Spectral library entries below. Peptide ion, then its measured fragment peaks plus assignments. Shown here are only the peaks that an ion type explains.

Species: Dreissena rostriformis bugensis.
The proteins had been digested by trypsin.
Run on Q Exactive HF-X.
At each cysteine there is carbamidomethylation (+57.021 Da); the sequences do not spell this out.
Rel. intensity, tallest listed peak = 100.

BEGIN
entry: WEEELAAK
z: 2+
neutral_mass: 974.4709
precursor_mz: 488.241
   ProductMz    rel. int.        label
--------------------------------------
     129.102          100       y1-H2O
     159.092           86   immonium W
     201.123           57       y2-NH3
     147.113           52           y1
     660.356           40           y6
     789.397           40           y7
     289.187           36           y3
     218.150           35           y2
     130.086           28       y1-NH3
     402.271           23           y4
     531.314           18           y5
     771.385           17       y7-H2O
     102.055           16   immonium E
     642.351           13       y6-H2O
     354.166           12 internal EEL-H2O
     388.133           11 internal EEE
     200.138           10       y2-H2O
     372.174           10 internal EEL
     288.132            9           a2
     257.158            8     y5-H2O²⁺
     479.730            8      p-NH3²⁺
     370.122            8 internal EEE-H2O
END
Match probability: 99%

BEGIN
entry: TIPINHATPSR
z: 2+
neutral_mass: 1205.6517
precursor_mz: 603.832
   ProductMz    rel. int.        label
--------------------------------------
     496.766          100         y9²⁺
     187.144           68           a2
     110.072           65   immonium H
     992.528           59           y9
     175.119           54           y1
     782.391           38           y7
     391.698           31         y7²⁺
     531.289           25           y5
     668.343           22           y6
     488.253           17     y9-NH3²⁺
END
Match probability: 99%

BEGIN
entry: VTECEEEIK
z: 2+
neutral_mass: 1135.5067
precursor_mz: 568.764
   ProductMz    rel. int.        label
--------------------------------------
     129.102          100       y1-H2O
     173.129           59           a2
     147.113           45           y1
     807.352           43           y6
     936.395           42           y7
    1037.447           38           y8
     201.124           32           b2
     130.086           31       y1-NH3
     183.113           21       b2-H2O
     647.323           21           y5
     260.197           18           y2
     102.055           17   immonium E
     518.287           16           y4
     133.043           15 immonium C(cam)
     548.166           14 internal ECEE
     560.257           13      p-NH3²⁺
     918.388           11       y7-H2O
     419.124           11 internal ECE
     312.156            9       b3-H2O
     389.241            8           y3
     401.111            7 internal ECE-H2O
     629.306            7       y5-H2O
END
Match probability: 90%

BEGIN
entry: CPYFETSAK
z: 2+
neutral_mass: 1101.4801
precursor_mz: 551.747
   ProductMz    rel. int.        label
--------------------------------------
     129.102          100       y1-H2O
     136.076           45   immonium Y
     147.113           42           y1
     120.081           30   immonium F
     682.340           29           y6
     845.403           26           y7
     130.087           25       y1-NH3
     133.043           24           a1
     406.230           14           y4
     535.274           12           y5
     421.152           12           b3
     200.139           11       y2-H2O
     102.055           10   immonium E
     472.231            8 y8²⁺ isotope
     471.731            8         y8²⁺
     218.150            8           y2
     201.124            8       y2-NH3
     517.261            8       y5-H2O
END
Match probability: 99%